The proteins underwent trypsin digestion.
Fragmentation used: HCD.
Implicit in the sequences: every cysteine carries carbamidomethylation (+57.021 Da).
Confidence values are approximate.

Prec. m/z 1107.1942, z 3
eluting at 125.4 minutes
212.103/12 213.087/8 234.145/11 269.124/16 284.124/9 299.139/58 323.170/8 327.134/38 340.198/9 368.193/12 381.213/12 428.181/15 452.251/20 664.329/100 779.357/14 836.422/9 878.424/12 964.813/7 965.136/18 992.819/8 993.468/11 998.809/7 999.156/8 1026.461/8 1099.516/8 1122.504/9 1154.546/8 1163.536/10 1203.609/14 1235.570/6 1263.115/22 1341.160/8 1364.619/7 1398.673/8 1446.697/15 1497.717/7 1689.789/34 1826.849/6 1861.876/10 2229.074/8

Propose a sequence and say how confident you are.
YYTPNGVSIQAEGIHPDIEIEDVDPDAFSK
Posterior probability: 0.99

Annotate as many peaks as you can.
mz,ion
664.329,y(6)
299.139,a(2)
327.134,b(2)
1689.789,y(15)
1263.115,y(23)²⁺
452.251,y(4)
269.124,PNG internal
428.181,b(3)
1446.697,y(27)²⁺
779.357,y(7)
212.103,PN internal
368.193,PNGV internal
381.213,y(3)
878.424,y(8)
234.145,y(2)
284.124,PDA internal
1122.504,y(10)
213.087,PD internal
1154.546,y(21)-NH3²⁺
1341.160,y(25)²⁺
1364.619,y(12)
1826.849,y(16)
1235.570,y(11)

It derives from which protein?
Peptidase S41 (B9G79_17455, A0A1Z3NCR2, Bdellovibrio bacteriovorus), residues 345 to 374.

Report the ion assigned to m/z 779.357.
That's y(7) at m/z 779.357, in other words the last 7 residues (DPDAFSK), charge 1+.